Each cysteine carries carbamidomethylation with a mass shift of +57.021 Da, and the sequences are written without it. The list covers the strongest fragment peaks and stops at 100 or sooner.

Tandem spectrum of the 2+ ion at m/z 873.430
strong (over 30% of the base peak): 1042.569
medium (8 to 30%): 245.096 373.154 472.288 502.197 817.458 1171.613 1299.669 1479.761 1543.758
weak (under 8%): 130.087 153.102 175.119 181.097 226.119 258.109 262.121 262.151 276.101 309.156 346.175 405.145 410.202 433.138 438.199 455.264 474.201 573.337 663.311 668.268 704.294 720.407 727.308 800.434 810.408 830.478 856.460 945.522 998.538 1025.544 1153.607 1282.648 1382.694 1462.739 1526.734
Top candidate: TTPM[Oxidation]QEPQPFTPISR (prob. 99%)
Mods: oxidation on M4; Calculated mass: 1744.8454 Da; Share of listed intensity explained: 91%; Source protein: Eukaryotic translation initiation factor 4 gamma 3 isoform X1 (LOC113495640, A0A7E5VPR5); Location: 900-914; Stretches of unproven order: P3-M4, P12-I13
Ions assigned:
y9: 1042.57
y7: 817.46
y13: 1543.76
PM[Oxidation]QE internal: 502.20
y11: 1299.67
y4: 472.29
y10: 1171.61
y13-CH4SO: 1479.76
PM[Oxidation] internal: 245.10
PM[Oxidation]Q internal: 373.15
y11-NH3: 1282.65
PM[Oxidation]QEPQ internal: 727.31
y5: 573.34
TPM[Oxidation]Q internal: 474.20
y9-NH3: 1025.54
y13-NH3: 1526.73
M[Oxidation]QE internal: 405.15
y2: 262.15
y8: 945.52
PQ internal: 226.12
M[Oxidation]Q internal: 276.10
y1: 175.12
QE internal: 258.11
y4-NH3: 455.26
b6: 704.29
y10-H2O: 1153.61
y6: 720.41
y7-NH3: 800.43
PFT internal: 346.18

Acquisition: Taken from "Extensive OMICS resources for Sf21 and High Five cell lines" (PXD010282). The study's record names Spodoptera frugiperda and Trichoplusia ni. The sample: strain: High Five; material: cells; extract: tryptic peptides, high pH reversed-phase prefractionated; method: MaxQuant Andromeda peak list, HCD FTMS. Cleavage enzyme: trypsin. Multiply charged fragments may be listed at their singly charged m/z, since the data were charge-deconvoluted.